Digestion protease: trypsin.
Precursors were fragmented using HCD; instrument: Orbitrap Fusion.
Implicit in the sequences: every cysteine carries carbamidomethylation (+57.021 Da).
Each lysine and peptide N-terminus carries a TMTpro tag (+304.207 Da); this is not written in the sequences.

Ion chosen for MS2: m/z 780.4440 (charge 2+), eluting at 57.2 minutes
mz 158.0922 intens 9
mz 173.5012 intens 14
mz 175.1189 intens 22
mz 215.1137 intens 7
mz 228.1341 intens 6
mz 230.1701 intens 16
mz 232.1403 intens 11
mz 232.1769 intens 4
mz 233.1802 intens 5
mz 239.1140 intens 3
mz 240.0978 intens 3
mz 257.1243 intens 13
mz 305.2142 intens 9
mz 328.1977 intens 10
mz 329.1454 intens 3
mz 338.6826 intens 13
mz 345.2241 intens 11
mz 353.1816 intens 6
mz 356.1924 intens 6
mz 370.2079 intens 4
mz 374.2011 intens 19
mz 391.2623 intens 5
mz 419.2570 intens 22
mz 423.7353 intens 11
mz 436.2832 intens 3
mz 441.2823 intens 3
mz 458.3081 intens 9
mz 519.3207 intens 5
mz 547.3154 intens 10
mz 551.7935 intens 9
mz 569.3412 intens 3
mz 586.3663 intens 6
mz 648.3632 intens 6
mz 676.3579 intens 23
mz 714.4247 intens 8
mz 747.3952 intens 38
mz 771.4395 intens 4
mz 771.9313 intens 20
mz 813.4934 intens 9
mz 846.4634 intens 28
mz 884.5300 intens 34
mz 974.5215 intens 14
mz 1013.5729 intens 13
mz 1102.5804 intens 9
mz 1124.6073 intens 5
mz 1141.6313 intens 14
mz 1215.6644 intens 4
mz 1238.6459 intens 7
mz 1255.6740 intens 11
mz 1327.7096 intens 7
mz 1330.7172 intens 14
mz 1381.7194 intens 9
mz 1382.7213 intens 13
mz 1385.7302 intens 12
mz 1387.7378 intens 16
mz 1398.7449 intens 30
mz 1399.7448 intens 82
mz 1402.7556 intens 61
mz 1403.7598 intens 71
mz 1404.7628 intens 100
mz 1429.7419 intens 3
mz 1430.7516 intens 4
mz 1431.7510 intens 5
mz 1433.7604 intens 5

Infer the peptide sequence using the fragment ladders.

Precursor at m/z 780.4440 and 2+, hence neutral mass 1558.873 Da.

y ions in order from the C-terminus, measured from water plus a proton (19.018):
y1 175.1189: +156.1011 = R
y2 232.1403: +57.0214 = G
y3 345.2241: +113.0838 = L/I
y4 458.3081: +113.0840 = L/I
y5 586.3663: +128.0582 = Q
y6 714.4247: +128.0584 = Q
y7 813.4934: +99.0687 = V
y8 884.5300: +71.0366 = A
y9 1013.5729: +129.0429 = E
y10 1141.6313: +128.0584 = Q
Subtract the last y ion from the whole peptide (MH+): 418.25 = N with the terminal +304.21

b ions, from the N-terminus, starting at a proton (1.007):
b1 419.2570: +418.2497 = N with the terminal +304.21
b2 547.3154: +128.0584 = Q
b3 676.3579: +129.0425 = E
b4 747.3952: +71.0373 = A
b5 846.4634: +99.0682 = V
b6 974.5215: +128.0581 = Q
b7 1102.5804: +128.0589 = Q
b8 1215.6644: +113.0840 = L/I
Remainder from the last b ion to MH+ minus water: 326.21 = a gap, left open

Sequence matched: NQEAVQQLLGR (theoretical mass 1558.875 Da). The masses do not tell L from I, so that choice is not read from the ladders.

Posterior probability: 0.99
Explained peaks:
- y1-NH3, 158.09
- y1, 175.12
- y2-NH3, 215.11
- y2, 232.14
- intact tag, 305.21
- y3-NH3, 328.20
- int. QEA, 329.15
- y3, 345.22
- int. VQQ, 356.19
- int. QQL, 370.21
- a1, 391.26
- b1, 419.26
- y4-NH3, 441.28
- y4, 458.31
- a2, 519.32
- b2, 547.32
- y5-NH3, 569.34
- y5, 586.37
- a3, 648.36
- b3, 676.36
- y6, 714.42
- b4, 747.40
- precursor-H2O++, 771.44
- precursor-NH3++, 771.93
- y7, 813.49
- b5, 846.46
- y8, 884.53
- b6, 974.52
- y9, 1013.57
- b7, 1102.58
- y10-NH3, 1124.61
- y10, 1141.63
- b8, 1215.66